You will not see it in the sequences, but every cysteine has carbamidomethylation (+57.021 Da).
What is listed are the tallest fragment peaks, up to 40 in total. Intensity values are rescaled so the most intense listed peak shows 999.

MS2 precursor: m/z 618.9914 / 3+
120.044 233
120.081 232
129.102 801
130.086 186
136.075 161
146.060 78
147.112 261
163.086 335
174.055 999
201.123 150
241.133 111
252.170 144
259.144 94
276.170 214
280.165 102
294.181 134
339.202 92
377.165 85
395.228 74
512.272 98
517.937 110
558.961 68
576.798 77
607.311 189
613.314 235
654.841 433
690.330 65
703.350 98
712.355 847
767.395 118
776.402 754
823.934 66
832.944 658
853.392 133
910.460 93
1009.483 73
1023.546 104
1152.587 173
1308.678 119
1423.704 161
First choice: W[Trp->Kynurenin]LKDGVELTREETFK
Conf.: fairly confident, 90%
Next best: none
Elemental formula: C83H131N21O27
Matched intensity: 70%
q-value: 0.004
Protein match: Myosin-binding protein C, cardiac-type (MYBPC3, Q14896)
Residues: 486-500
Protein's organism: Homo sapiens
Neutral mass: 1853.952 Da
Stretches of unproven order: G5-V6, T9-E12
Interpreted peaks: 147.112 y1 +K; 294.181 y2 +F; 395.228 y3 +T; 910.460 y7; 1023.546 y8 +L; 512.272 y8++; 1152.587 y9 +E; 576.798 y9++; 1308.678 y11 +GV; 654.841 y11++; 1423.704 y12 +D; 712.355 y12++; 776.402 y13++ +K; 517.937 y13+++; 832.944 y14++ +L; 129.102 y1-H2O; 130.086 y1-NH3; 703.350 y12-H2O++; 767.395 y13-H2O++; 823.934 y14-H2O++; 163.086 a1; 276.170 a2; 613.314 p-NH3+++; 120.081 imm(F)

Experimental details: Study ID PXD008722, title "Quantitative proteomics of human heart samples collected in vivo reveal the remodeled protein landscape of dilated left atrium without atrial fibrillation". Sample origin: Homo sapiens. Recorded for this sample: material: right atrium biopsy; clinical group: mitral valve regurgitation; fraction: 3. Proteolytic enzyme: trypsin. MS instrument: Q Exactive | fragmentation: HCD.